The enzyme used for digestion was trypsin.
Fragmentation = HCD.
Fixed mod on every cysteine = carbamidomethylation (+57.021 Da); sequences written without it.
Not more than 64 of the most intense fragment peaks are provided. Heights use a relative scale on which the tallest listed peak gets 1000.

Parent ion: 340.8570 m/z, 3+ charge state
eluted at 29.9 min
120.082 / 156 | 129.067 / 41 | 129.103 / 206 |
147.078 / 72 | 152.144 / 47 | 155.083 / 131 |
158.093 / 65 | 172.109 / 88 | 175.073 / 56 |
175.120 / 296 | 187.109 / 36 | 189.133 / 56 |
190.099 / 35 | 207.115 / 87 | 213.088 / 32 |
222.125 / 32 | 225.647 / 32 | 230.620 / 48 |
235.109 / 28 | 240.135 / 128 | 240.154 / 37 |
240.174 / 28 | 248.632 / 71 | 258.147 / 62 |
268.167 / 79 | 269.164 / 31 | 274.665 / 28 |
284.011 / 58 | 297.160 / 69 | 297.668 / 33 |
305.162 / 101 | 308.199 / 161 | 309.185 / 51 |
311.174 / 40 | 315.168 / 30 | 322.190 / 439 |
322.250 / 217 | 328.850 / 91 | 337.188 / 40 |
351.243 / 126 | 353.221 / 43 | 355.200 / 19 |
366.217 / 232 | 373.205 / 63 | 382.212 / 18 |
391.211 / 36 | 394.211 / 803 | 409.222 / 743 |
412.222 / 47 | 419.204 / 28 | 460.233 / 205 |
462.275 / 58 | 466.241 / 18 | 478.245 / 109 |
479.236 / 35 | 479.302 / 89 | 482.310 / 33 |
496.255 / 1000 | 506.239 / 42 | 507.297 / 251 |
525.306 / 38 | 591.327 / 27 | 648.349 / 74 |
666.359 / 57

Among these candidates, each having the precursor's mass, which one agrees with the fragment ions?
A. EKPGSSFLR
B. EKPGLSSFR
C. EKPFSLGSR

Candidate B, EKPGLSSFR.

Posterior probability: 99%
Marked peaks: y4 at 496.255, b4-H2O at 394.211, y3 at 409.222, y2 at 322.190, y1 at 175.120, b5-H2O at 507.297, immonium F at 120.082, int(PG) at 155.083, b2-H2O at 240.135, y4-H2O at 478.245, y2-NH3 at 305.162, int(SF-CO) at 207.115, int(PGL) at 268.167, y6-H2O at 648.349, int(SS-CO) at 147.078, y4^2 at 248.632, y1-NH3 at 158.093, y7-H2O^2 at 373.205, b2 at 258.147, y6 at 666.359, int(SS) at 175.073, b4 at 412.222, b3-H2O at 337.188, b5 at 525.306, y3-H2O at 391.211, b6-H2O^2 at 297.668, int(SF) at 235.109, y5-H2O at 591.327, b3 at 355.200, y7^2 at 382.212